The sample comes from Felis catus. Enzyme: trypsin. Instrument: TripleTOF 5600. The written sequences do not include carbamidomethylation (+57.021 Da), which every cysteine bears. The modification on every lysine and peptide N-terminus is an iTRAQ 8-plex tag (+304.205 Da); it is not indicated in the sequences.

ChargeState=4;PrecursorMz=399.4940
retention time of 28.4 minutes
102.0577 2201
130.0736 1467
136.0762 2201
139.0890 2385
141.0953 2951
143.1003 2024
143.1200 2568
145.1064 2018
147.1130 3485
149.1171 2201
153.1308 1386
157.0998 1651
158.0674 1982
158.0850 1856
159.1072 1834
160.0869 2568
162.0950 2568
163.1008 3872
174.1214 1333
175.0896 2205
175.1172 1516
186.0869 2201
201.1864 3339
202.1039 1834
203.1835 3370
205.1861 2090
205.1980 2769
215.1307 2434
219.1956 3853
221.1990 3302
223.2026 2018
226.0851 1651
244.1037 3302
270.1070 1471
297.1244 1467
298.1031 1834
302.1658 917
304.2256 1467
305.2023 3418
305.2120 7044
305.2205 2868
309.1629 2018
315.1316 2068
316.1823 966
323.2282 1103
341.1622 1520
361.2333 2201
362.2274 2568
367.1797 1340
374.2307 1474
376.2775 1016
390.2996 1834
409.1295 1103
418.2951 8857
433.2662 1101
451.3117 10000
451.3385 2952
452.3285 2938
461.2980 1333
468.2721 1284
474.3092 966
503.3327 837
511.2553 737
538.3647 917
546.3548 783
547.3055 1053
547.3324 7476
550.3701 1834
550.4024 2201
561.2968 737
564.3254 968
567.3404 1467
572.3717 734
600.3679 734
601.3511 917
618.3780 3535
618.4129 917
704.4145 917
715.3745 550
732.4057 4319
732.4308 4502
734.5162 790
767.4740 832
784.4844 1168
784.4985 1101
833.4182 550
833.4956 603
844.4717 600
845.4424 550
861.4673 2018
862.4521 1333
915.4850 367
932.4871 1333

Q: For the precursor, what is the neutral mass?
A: 1593.947 Da, which is the difference m/z − 1.00728 multiplied by 4.

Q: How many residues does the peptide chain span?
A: Its length is 9 residues.

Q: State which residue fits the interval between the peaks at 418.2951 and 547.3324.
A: Difference 129.0373, in line with glutamate (E) (residue mass 129.0426).

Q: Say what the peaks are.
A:
451.31,y1+
734.52,y4+
418.30,b1+
547.33,b2+
618.38,b3+
732.43,b4+
861.47,b5+
932.49,b6+
600.37,b3-H2O+
915.49,b6-NH3+
390.30,a1+
315.13,int EAN
305.21,whole tag

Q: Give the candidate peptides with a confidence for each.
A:
#1 IEANEALVK - very strong

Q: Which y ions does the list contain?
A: y1 and y4.

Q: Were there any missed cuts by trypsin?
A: Missed sites: 0.

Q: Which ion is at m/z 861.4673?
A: What appears at m/z 861.4673 is b5+, namely the first 5 residues (IEANE), charge 1+.